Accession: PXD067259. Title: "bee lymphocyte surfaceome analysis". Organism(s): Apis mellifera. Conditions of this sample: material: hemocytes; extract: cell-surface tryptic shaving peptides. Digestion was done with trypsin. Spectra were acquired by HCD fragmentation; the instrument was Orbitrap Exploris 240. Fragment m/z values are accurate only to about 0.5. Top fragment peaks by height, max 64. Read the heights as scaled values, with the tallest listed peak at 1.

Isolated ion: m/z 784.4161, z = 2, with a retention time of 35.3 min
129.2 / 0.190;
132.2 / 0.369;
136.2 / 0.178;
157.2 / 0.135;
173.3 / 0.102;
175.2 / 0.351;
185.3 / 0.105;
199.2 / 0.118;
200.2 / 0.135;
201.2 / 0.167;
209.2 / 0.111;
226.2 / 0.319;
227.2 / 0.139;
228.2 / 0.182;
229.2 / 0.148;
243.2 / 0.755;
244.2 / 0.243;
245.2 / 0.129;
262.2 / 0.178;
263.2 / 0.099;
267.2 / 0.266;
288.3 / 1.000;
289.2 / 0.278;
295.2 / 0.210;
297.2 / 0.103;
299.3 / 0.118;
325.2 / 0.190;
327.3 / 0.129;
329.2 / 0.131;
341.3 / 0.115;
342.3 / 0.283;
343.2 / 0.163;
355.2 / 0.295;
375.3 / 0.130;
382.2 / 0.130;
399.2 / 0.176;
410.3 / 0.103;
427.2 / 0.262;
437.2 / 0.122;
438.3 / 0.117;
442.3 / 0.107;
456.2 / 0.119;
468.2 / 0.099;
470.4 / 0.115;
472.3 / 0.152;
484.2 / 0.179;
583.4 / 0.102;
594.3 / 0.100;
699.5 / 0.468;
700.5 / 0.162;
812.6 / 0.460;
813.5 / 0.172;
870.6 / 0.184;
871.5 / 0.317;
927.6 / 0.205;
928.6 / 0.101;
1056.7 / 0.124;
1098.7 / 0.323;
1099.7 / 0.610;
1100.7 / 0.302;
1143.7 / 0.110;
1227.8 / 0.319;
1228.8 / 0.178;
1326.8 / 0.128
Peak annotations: y(1) +R (175.2), y(2) +I (288.3), y(8) (870.6), y(10) +PM (1098.7), b(2) +NQ (243.2), b(3) +V (342.3), b(4) +G (399.2), b(5) +A (470.4), y(1)-H2O (157.2), y(6)-NH3 (699.5), b(2)-NH3 (226.2), b(3)-NH3 (325.2), b(4)-NH3 (382.2), a(5) (442.3), y(6)-NH3 isotope (700.5)
Candidate: NQVGAPMPGTVIDIR - firm
Modifications: none; Chemical formula: C67H114N20O21S; Calculated monoisotopic mass: 1566.8188 Da; Cleavages seen: 7 of 14; Protein: Pyruvate carboxylase (412876, A0A7M7H120); Protein positions: 1128-1142; Precursor neutral mass: 1566.818 Da; Order not fixed by the main ion series: N1-Q2, P6-M7, P8-D13